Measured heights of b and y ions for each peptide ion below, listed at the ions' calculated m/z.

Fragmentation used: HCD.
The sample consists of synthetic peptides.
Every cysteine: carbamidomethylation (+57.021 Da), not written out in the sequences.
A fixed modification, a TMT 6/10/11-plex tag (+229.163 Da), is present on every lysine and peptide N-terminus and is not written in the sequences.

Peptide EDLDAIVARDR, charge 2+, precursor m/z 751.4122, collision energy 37
175.119; 999 (y1)
290.146; 140 (y2)
359.213; 160 (b1)
400.741; 80 (y7^2)
474.240; 579 (b2)
514.796; 70 (y9^2)
572.309; 90 (y10^2)
587.324; 90 (b3)
606.843; 130 (b9^2)
616.353; 70 (y5)
664.356; 809 (b10^2)
702.351; 819 (b4)
773.388; 220 (b5)
800.474; 220 (y7)
886.472; 230 (b6)
985.540; 130 (b7)
1028.585; 80 (y9)
1056.578; 80 (b8)
1327.706; 569 (b10)

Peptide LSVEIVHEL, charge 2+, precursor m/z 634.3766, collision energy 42
132.102; 20 (y1)
343.254; 110 (b1)
398.203; 110 (y3)
430.286; 140 (b2)
529.355; 160 (b3)
658.397; 999 (b4)
771.481; 470 (b5)
870.550; 170 (b6)

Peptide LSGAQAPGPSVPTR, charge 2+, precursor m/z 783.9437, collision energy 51
175.119; 999 (y1)
276.167; 60 (y2)
343.254; 689 (b1)
373.219; 460 (y3)
430.286; 450 (b2)
472.288; 110 (y4)
487.308; 929 (b3)
558.345; 989 (b4)
656.373; 70 (y6)
686.403; 999 (b5)
713.394; 60 (y7)
757.441; 290 (b6)
810.447; 140 (y8)
854.493; 20 (b7)
881.484; 40 (y9)
911.515; 70 (b8)

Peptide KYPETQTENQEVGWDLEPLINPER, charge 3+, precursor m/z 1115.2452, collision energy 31
175.119; 80 (y1)
375.749; 50 (b2^2)
401.214; 230 (y3)
419.743; 30 (y7^2)
488.797; 60 (b4^2)
515.257; 340 (y4)
539.321; 30 (b5^2)
587.428; 90 (b1)
603.350; 80 (b6^2)
628.341; 80 (y5)
653.874; 120 (b7^2)
718.395; 240 (b8^2)
741.425; 30 (y6)
750.491; 120 (b2)
775.417; 240 (b9^2)
838.478; 729 (y7)
839.446; 609 (b10^2)
903.967; 999 (b11^2)
953.502; 649 (b12^2)
967.521; 180 (y8)
976.587; 60 (b4)
982.012; 350 (b13^2)
1075.052; 100 (b14^2)
1080.605; 260 (y9)
1132.565; 290 (b15^2)
1189.107; 120 (b16^2)
1195.632; 340 (y10)
1205.693; 80 (b6)
1253.629; 350 (b17^2)
1306.741; 40 (b7)
1358.697; 70 (b19^2)
1381.711; 140 (y11)
1415.239; 60 (b20^2)
1435.783; 70 (b8)
1438.733; 569 (y12)
1472.261; 30 (b21^2)
1537.801; 180 (y13)
1666.844; 70 (y14)

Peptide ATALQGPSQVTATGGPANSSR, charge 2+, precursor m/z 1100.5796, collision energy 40
175.119; 140 (y1)
262.151; 60 (y2)
301.207; 400 (b1)
349.183; 60 (y3)
402.255; 639 (b2)
463.226; 50 (y4)
473.292; 999 (b3)
534.263; 20 (y5)
586.376; 589 (b4)
623.313; 10 (y13^2)
631.316; 110 (y6)
688.337; 90 (y7)
714.435; 450 (b5)
745.359; 180 (y8)
771.456; 230 (b6)
846.406; 140 (y9)
917.444; 160 (y10)
955.541; 40 (b8)
1018.491; 230 (y11)
1083.600; 110 (b9)
1117.560; 140 (y12)
1182.668; 60 (b10)
1245.618; 60 (y13)
1283.716; 30 (b11)
1332.650; 50 (y14)
1354.753; 20 (b12)
1429.703; 210 (y15)
1486.724; 410 (y16)
1569.843; 10 (b15)
1614.783; 160 (y17)
1727.867; 90 (y18)
1798.904; 50 (y19)
1899.952; 50 (y20)

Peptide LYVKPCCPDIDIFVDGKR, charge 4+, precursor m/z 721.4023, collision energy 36
175.119; 166 (y1)
295.203; 999 (y3^2)
343.254; 166 (b1)
352.716; 67 (y4^2)
402.250; 33 (y5^2)
481.826; 400 (b4^2)
506.318; 100 (b2)
532.327; 533 (y7^2)
589.398; 133 (y3)
605.386; 67 (b3)
610.367; 100 (b6^2)
646.382; 200 (y9^2)
690.383; 133 (b7^2)
704.425; 67 (y4)
752.422; 133 (y11^2)
760.074; 67 (y15^3)
793.097; 33 (y16^3)
796.422; 333 (b9^2)
803.494; 33 (y5)
832.437; 67 (y12^2)
847.452; 133 (y17^3)
852.965; 67 (b10^2)
903.497; 100 (b17^3)
910.478; 966 (b11^2)
912.453; 33 (y13^2)
950.562; 67 (y6)
960.979; 233 (y14^2)
967.020; 133 (b12^2)
1040.554; 67 (b13^2)
1063.646; 33 (y7)
1147.602; 166 (b15^2)
1178.673; 33 (y8)

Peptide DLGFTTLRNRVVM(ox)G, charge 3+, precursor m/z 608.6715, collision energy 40
223.075; 166 (y2)
345.197; 458 (b1)
424.232; 42 (y7^2)
458.281; 208 (b2)
515.303; 999 (b3)
567.329; 125 (b8^2)
624.351; 208 (b9^2)
662.371; 624 (b4)
740.409; 42 (y13^2)
763.419; 208 (b5)
864.466; 83 (b6)

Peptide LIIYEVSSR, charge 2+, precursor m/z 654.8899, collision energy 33
175.119; 519 (y1)
262.151; 80 (y2)
289.151; 30 (y5^2)
343.254; 999 (b1)
349.183; 90 (y3)
448.251; 619 (y4)
456.338; 579 (b2)
569.422; 420 (b3)
577.294; 90 (y5)
732.486; 180 (b4)
740.357; 230 (y6)
853.441; 280 (y7)
861.528; 440 (b5)
960.597; 150 (b6)
966.525; 390 (y8)
1047.629; 80 (b7)

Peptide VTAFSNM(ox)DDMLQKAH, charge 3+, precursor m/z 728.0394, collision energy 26
156.077; 999 (y1)
227.114; 410 (y2)
292.690; 120 (y3^2)
329.239; 190 (b1)
356.719; 180 (y4^2)
413.261; 300 (y5^2)
430.286; 90 (b2)
478.781; 539 (y6^2)
501.323; 260 (b3)
536.295; 310 (y7^2)
584.372; 450 (y3)
593.808; 80 (y8^2)
648.392; 470 (b4)
667.326; 60 (y9^2)
712.430; 569 (y4)
724.347; 30 (y10^2)
735.424; 260 (b5)
767.863; 40 (y11^2)
825.514; 290 (y5)
841.397; 40 (y12^2)
849.467; 220 (b6)
927.440; 100 (y14^2)
956.555; 90 (y6)
978.502; 360 (b13^2)
1014.021; 649 (b14^2)
1071.582; 50 (y7)
1111.529; 100 (b8)
1186.609; 60 (y8)
1226.556; 190 (b9)
1357.597; 120 (b10)

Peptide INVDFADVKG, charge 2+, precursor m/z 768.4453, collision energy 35
343.254; 519 (b1)
433.297; 380 (y2)
457.297; 360 (b2)
532.366; 999 (y3)
556.366; 240 (b3)
647.393; 170 (y4)
671.393; 689 (b4)
718.430; 150 (y5)
730.929; 210 (b9^2)
818.461; 160 (b5)
865.498; 370 (y6)
889.498; 110 (b6)
980.525; 170 (y7)
1004.525; 649 (b7)
1079.593; 70 (y8)
1103.593; 120 (b8)
1193.636; 260 (y9)

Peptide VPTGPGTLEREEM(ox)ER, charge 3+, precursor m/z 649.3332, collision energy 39
175.119; 500 (y1)
304.162; 80 (y2)
329.239; 999 (b1)
426.291; 20 (b2)
433.195; 40 (y6^2)
451.197; 20 (y3)
527.339; 70 (b3)
580.240; 10 (y4)
584.361; 270 (b4)
619.359; 30 (b10^2)
633.293; 10 (y10^2)
681.820; 10 (y11^2)
683.880; 20 (b11^2)
709.282; 20 (y5)
710.330; 10 (y12^2)
738.435; 40 (b6)
748.401; 80 (b12^2)
760.854; 10 (y13^2)
809.380; 110 (y14^2)
821.919; 10 (b13^2)
839.482; 40 (b7)
886.440; 10 (b14^2)
1081.609; 10 (b9)

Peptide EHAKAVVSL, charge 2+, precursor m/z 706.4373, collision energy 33
219.134; 30 (y2)
359.213; 170 (b1)
462.787; 140 (b4^2)
496.272; 70 (b2)
498.306; 340 (b5^2)
527.335; 40 (y8^2)
547.840; 929 (b6^2)
567.309; 50 (b3)
597.374; 999 (b7^2)
640.890; 360 (b8^2)
845.566; 50 (y6)
916.603; 60 (y7)
995.604; 10 (b5)
1053.662; 100 (y8)
1094.672; 20 (b6)

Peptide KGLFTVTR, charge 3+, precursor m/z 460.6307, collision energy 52
175.119; 999 (y1)
276.167; 140 (y2)
294.218; 110 (b1^2)
322.728; 420 (b2^2)
375.235; 80 (y3)
379.270; 569 (b3^2)
452.805; 140 (b4^2)
476.283; 90 (y4)
503.328; 10 (b5^2)
587.428; 30 (b1)
623.351; 60 (y5)
644.450; 40 (b2)
757.534; 30 (b3)
793.457; 40 (y7)
904.602; 10 (b4)

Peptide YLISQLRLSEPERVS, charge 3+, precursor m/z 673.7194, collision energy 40
106.050; 50 (y1)
205.118; 90 (y2)
294.161; 30 (y5^2)
361.219; 390 (y3)
393.234; 569 (b1)
490.262; 30 (y4)
506.318; 869 (b2)
552.342; 260 (b7^2)
587.315; 999 (y5)
608.884; 20 (b8^2)
619.402; 609 (b3)
652.400; 170 (b9^2)
657.362; 40 (y11^2)
700.878; 60 (y12^2)
706.434; 280 (b4)
716.357; 130 (y6)
716.922; 849 (b10^2)
757.420; 110 (y13^2)
765.448; 40 (b11^2)
803.389; 400 (y7)
813.962; 120 (y14^2)
829.969; 410 (b12^2)
834.492; 270 (b5)
916.473; 290 (y8)
947.576; 90 (b6)